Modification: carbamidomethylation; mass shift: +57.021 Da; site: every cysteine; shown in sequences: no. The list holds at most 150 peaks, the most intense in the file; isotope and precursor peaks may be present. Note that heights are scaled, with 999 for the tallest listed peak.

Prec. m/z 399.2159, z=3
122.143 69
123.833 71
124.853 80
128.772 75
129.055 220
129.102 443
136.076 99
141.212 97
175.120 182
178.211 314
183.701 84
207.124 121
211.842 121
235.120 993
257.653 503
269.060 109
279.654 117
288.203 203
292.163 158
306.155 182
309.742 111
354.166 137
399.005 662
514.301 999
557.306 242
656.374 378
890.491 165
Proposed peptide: APHPHAAPELR
Match confidence: confident, 99%
Close rivals: nothing close
Modifications: none
Mass error: +0.1 ppm
Share of listed intensity explained: 54%
Bond coverage: 5 of 10
From protein: Lysosomal-trafficking regulator (LOC113497450, A0A7E5VWT8)
Residues: 3211-3221
Observed mass: 1194.626 Da
Order not fixed by the main ion series: A1-H3, P4-H5, P8-E9
Peak assignments: 175.120 [y1], 207.124 [internal PH-CO], 235.120 [internal PH], 257.653 [y4^2], 288.203 [y2], 306.155 [b3], 514.301 [y4], 656.374 [y6], 890.491 [y8]

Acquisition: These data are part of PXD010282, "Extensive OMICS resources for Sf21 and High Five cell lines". Organisms in this study: Spodoptera frugiperda and Trichoplusia ni. The sample: strain: High Five; material: cells; extract: tryptic peptides, high pH reversed-phase prefractionated; method: MaxQuant Andromeda peak list, HCD FTMS. Enzyme: trypsin. Charge deconvolution was applied to those fragments whose charge was readable.